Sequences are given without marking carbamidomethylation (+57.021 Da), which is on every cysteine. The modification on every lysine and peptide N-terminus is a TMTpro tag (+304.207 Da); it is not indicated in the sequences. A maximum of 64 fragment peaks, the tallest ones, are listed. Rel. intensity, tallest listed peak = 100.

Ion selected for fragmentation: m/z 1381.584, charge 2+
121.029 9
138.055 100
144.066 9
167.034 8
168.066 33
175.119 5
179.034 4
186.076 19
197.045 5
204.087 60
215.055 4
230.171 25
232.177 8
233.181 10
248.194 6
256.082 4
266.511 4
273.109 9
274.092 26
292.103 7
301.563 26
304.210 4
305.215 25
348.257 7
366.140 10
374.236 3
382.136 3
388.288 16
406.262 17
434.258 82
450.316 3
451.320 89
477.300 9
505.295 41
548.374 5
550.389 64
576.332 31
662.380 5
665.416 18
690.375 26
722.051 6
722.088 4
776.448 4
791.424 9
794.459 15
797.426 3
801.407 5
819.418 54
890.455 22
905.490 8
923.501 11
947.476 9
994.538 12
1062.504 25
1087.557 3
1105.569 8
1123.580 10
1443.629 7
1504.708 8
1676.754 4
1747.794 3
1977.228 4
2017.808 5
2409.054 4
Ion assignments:
mz,ion
451.320,y1
434.258,b1
550.389,y2
819.418,b5
505.295,b2
576.332,b3
690.375,b4
305.215,whole tag
1062.504,b8
890.455,b6
665.416,y3
406.262,a1
794.459,y4
994.538,y6
923.501,y5
1123.580,y7
791.424,a5
477.300,a2
947.476,b7
905.490,y5-H2O
1105.569,y7-H2O
662.380,a4
801.407,b5-H2O
776.448,y4-H2O
Assignment: EAANEAGDS(+79.97)S(+79.97)QDEAEEDVK (almost certain, 99%)
Modifications: phosphorylation on S9 and phosphorylation on S10
Chemical formula: C93[13C]14H172N24[15N]4O52P2
Calculated monoisotopic mass: 2761.1502 Da
Bonds covered: 15 of 18
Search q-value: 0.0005
Organism: Mus musculus
Neutral mass: 2761.153 Da

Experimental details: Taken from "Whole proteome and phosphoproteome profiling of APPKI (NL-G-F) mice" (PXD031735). Sample: Mus musculus. Sample conditions: material: brain. The protease used was trypsin. MS2 spectra: HCD, acquired on Q Exactive HF.